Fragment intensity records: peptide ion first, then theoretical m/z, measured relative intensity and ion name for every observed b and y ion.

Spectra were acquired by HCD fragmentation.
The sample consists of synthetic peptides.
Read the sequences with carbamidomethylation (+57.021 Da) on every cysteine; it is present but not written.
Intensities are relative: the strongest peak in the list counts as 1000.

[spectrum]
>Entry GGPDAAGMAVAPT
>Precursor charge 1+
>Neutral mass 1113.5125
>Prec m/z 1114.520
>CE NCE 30
212.103[50] b3
217.118[350] y2
288.155[100] y3
327.130[280] b4
398.167[410] b5
469.204[490] b6
526.226[210] b7
657.266[460] b8
728.303[1000] b9
827.372[680] b10
898.409[490] b11

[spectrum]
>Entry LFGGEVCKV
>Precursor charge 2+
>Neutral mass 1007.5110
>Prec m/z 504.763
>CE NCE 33
118.086[20] y1
246.181[280] y2
261.160[220] b2
318.181[30] b3
406.212[570] y3
448.221[30] y8^2+
505.280[170] y4
634.323[30] y5
691.344[110] y6
748.366[1000] y7
895.434[350] y8

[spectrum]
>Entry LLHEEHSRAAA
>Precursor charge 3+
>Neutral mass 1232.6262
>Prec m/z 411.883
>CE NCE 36
161.092[40] y2
227.175[30] b2
306.664[110] y6^2+
364.234[40] b3
380.193[60] b6^2+
388.230[80] y4
435.707[60] y8^2+
475.262[510] y5
504.236[540] y9^2+
560.778[70] y10^2+
612.321[470] y6
741.364[670] y7
870.406[1000] y8
1007.465[20] y9

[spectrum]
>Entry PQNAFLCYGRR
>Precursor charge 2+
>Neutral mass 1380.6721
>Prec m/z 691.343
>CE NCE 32
175.119[890] y1
226.119[1000] b2
331.220[20] y2
340.162[520] b3
388.242[70] y3
411.199[410] b4
486.248[40] y7^2+
521.766[120] y8^2+
551.305[110] y4
558.267[160] b5
578.788[250] y9^2+
604.287[50] b10^2+
642.817[580] y10^2+
671.351[80] b6
711.336[180] y5
824.420[160] y6
971.488[150] y7
1042.525[80] y8
1156.568[190] y9
1207.568[370] b10
1284.627[40] y10

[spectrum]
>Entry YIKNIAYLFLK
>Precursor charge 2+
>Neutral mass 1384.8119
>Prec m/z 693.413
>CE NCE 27
147.113[90] y1
260.197[110] y2
277.155[140] b2
405.250[40] b3
407.265[110] y3
490.284[30] b8^2+
519.293[110] b4
520.349[50] y4
555.340[1000] y9^2+
611.882[120] y10^2+
632.377[100] b5
683.413[120] y5
703.414[70] b6
754.450[300] y6
866.477[40] b7
867.534[190] y7
979.561[70] b8
981.577[600] y8
1109.672[470] y9
1126.630[80] b9
1239.714[50] b10

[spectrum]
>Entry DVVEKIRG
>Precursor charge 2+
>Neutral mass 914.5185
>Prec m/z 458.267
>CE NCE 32
215.103[390] b2
301.685[30] y5^2+
314.171[50] b3
345.224[80] y3
351.219[460] y6^2+
400.753[140] y7^2+
473.319[460] y4
602.362[830] y5
701.430[1000] y6

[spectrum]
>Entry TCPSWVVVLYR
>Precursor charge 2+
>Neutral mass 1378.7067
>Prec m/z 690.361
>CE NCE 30
175.119[30] y1
262.086[350] b2
338.182[30] y2
451.266[40] y3
550.335[90] y4
559.821[230] y9^2+
639.837[40] y10^2+
649.403[180] y5
748.472[180] y6
934.551[140] y7
1021.583[120] y8
1118.636[1000] y9